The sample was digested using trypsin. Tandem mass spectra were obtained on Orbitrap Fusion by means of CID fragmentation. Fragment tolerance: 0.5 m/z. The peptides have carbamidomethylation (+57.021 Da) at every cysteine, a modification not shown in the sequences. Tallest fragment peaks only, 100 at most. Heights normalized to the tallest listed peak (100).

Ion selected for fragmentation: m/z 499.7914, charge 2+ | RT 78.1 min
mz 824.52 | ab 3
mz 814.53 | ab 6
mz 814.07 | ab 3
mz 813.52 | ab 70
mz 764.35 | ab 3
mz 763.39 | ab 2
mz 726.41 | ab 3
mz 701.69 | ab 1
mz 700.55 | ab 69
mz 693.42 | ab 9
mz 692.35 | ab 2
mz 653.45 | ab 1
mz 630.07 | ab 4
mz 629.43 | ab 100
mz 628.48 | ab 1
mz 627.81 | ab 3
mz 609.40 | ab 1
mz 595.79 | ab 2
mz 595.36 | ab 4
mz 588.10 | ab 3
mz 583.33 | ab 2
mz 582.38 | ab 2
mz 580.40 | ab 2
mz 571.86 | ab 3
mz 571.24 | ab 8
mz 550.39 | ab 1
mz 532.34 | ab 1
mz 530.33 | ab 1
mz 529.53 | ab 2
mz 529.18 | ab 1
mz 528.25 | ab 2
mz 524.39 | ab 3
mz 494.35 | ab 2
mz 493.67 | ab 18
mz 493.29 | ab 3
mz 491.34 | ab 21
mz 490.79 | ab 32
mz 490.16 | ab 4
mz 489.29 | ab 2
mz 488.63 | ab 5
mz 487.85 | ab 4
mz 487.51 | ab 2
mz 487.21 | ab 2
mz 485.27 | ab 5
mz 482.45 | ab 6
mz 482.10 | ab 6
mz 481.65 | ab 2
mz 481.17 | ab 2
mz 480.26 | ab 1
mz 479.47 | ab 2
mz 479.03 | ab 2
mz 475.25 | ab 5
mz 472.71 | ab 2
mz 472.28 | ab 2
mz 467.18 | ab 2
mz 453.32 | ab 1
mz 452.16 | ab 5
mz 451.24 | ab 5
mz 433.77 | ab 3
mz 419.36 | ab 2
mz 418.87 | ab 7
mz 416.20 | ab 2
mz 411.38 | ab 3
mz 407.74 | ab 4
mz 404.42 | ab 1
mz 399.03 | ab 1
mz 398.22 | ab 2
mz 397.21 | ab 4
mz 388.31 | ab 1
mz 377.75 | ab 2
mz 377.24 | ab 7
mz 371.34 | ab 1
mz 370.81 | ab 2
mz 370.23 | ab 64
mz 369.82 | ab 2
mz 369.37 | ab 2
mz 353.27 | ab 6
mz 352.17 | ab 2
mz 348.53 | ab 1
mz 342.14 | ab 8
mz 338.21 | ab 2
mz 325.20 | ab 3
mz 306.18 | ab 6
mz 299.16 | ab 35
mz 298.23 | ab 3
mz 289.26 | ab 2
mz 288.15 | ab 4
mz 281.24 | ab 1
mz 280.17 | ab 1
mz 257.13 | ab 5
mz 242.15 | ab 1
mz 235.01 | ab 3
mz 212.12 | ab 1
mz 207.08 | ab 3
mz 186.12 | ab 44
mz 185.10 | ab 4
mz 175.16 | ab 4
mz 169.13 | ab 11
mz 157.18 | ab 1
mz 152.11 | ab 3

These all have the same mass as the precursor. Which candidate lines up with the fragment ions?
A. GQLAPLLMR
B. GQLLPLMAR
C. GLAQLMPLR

A; GQLAPLLMR. Count of matched b and y ions: 15 for A, 9 for B and 6 for C.

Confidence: confident
Peak assignments: y1 175.16, y2 306.18, y5 629.43, y6 700.55, y7 813.52, b2 186.12, b3 299.16, b4 370.23, b5 467.18, b6 580.40, b7 693.42, b8 824.52, y2-H2O 288.15, b2-NH3 169.13, b4-NH3 353.27, prec-H2O²⁺ 490.79, y6 isotope 701.69